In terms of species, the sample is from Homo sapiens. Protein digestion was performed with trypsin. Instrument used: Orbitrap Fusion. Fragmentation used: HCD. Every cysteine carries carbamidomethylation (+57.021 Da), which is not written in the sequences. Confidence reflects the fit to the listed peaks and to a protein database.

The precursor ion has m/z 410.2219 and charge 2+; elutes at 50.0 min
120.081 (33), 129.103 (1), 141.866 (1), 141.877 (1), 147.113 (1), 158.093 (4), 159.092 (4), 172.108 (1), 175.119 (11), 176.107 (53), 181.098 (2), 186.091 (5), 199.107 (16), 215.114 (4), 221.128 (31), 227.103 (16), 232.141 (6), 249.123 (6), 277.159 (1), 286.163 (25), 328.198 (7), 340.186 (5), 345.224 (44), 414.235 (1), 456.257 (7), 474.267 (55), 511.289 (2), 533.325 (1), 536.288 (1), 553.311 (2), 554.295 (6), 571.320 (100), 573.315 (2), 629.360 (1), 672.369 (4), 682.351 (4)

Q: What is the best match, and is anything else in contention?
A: FTPELGR (prob. 0.99)

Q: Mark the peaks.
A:
571.320,y5
474.267,y4
345.224,y3
120.081,immonium F
221.128,a2
286.163,y5(2+)
199.107,internal-TP
227.103,internal-PE
175.119,y1
456.257,y4-H2O
328.198,y3-NH3
249.123,b2
554.295,y5-NH3
232.141,y2
340.186,internal-PEL
215.114,y2-NH3
672.369,y6
158.093,y1-NH3
553.311,y5-H2O
181.098,internal-TP-H2O
277.159,y5-H2O(2+)